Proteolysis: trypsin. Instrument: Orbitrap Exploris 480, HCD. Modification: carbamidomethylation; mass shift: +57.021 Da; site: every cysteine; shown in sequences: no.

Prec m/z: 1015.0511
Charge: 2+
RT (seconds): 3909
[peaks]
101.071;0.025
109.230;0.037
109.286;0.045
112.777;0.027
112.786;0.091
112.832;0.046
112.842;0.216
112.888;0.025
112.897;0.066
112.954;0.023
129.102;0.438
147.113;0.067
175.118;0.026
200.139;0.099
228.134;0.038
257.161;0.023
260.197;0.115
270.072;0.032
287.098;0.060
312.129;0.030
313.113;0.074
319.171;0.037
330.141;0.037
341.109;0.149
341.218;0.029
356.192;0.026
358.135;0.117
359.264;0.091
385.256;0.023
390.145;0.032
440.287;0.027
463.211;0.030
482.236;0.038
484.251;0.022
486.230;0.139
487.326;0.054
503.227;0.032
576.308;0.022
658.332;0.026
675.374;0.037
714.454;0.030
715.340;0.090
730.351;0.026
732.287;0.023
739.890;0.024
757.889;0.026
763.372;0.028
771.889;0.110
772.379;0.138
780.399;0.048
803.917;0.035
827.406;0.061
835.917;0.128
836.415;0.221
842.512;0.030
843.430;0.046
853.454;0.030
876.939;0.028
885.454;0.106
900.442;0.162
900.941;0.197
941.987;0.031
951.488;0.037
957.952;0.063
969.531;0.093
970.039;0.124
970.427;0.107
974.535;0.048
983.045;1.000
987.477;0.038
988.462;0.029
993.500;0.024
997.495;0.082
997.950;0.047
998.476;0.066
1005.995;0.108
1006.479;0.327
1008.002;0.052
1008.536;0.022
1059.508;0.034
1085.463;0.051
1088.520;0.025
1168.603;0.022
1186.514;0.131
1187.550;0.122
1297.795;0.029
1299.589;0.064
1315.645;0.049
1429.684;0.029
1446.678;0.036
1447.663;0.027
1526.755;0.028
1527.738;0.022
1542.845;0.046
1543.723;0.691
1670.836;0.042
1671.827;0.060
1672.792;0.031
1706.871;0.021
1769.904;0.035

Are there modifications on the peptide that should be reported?
Yes, the peptide bears oxidation on M1.

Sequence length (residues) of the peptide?
Its length is 19 residues.

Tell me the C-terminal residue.
Lysine, K.

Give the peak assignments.
Imm-Q = 101.071; y1-H2O = 129.102; y1 = 147.113; y2 = 260.197; y3 = 359.264; b4 = 390.145; y4 = 487.326; b5 = 503.227; b13++ = 658.332; y6 = 714.454; b14++ = 715.340; b8 = 732.287; b15-NH3++ = 763.372; b15++ = 771.889; b16-NH3++ = 827.406; b16++ = 835.917; b16++ 13C = 836.415; y7 = 842.512; b17-NH3++ = 876.939; b17++ = 885.454; b18++ = 941.987; b10-NH3 = 970.427; precursor-CH4SO++ = 983.045; b10 = 987.477; b11 = 1088.520; y11 = 1297.795; b13 = 1315.645; b14 = 1429.684; b16 = 1670.836; b16 13C = 1671.827; b17 = 1769.904

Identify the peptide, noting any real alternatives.
M(+15.99)GGQLGGDRVTVQNLQVLK
Confidence: near certain
Could also be: -

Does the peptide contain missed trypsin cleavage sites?
1; cleavage was missed after R9.

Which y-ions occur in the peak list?
y1, y2, y3, y4, y6, y7 and y11.